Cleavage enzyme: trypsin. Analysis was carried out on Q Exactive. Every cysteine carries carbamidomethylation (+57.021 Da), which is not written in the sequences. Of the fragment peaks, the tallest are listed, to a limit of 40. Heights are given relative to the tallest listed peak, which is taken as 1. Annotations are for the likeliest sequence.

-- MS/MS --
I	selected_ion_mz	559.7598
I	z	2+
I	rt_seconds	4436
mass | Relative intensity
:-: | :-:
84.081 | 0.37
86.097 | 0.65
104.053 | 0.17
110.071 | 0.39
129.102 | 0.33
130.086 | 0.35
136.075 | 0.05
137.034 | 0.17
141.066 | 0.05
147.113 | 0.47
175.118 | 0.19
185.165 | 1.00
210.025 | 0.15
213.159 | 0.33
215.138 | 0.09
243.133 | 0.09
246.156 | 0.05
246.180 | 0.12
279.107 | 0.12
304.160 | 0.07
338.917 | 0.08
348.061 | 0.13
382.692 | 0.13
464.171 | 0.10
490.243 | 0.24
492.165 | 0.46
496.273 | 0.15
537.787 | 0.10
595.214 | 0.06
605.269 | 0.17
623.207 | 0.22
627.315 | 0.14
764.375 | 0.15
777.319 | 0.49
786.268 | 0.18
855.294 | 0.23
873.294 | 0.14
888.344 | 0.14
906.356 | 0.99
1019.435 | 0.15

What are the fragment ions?
175.118  y1 +R
304.160  y2 +E
490.243  y3 +W
605.269  y4 +D
777.319  y6 +GD
906.356  y7 +E
1019.435  y8 +L
213.159  b2 +VL
888.344  y7-18
185.165  a2
215.138  int(LE-28)
243.133  int(LE)
86.097  Imm-L/I

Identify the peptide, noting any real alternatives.
VLEGDDWER - very strong, 99%

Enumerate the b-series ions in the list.
b2.